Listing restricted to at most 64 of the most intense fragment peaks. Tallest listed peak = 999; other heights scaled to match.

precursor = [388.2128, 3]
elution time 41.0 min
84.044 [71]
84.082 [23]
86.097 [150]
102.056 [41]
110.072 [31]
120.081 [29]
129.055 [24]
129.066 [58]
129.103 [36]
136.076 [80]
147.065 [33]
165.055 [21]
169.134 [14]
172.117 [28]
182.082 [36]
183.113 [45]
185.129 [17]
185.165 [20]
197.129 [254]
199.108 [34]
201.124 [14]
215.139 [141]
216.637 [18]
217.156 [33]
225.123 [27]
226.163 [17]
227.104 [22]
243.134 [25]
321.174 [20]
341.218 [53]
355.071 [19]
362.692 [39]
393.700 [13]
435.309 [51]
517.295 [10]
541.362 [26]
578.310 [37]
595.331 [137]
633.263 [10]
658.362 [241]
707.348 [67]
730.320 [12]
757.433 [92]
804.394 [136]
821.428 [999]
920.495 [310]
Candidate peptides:
1) EIVPETRRY	99%
Modifications: none | Chemical formula: C51H83N15O16 | Error: +2.0 ppm | Explained intensity: 73% | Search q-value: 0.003 | Protein: F-box/WD repeat-containing protein 8 (FBXW8, Q8N3Y1) | Taxon: Homo sapiens | Measured neutral mass: 1161.617 Da | Order not fixed by the main ion series: T6-R8
Fragment ions: 182.082 (y1 +Y); 595.331 (y4 +TRR); 362.692 (y5(2+) +E); 821.428 (y6 +P); 920.495 (y7 +V); 517.295 (y8(2+) +I); 243.134 (b2 +EI); 578.310 (y4-NH3); 707.348 (y5-NH3); 804.394 (y6-NH3); 225.123 (b2-H2O); 102.056 (a1); 215.139 (a2); 169.134 (VP-CO internal); 197.129 (VP internal); 199.108 (PE-CO internal); 227.104 (PE internal); 84.044 (imm. E-H2O); 86.097 (imm. L/I); 136.076 (imm. Y)

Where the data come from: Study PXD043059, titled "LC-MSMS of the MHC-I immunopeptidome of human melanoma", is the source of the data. Biological source: Homo sapiens. Sample details: extract: MHC class I immunoprecipitated peptides. These peptides were analyzed without prior protease digestion. Spectra from orbitrap.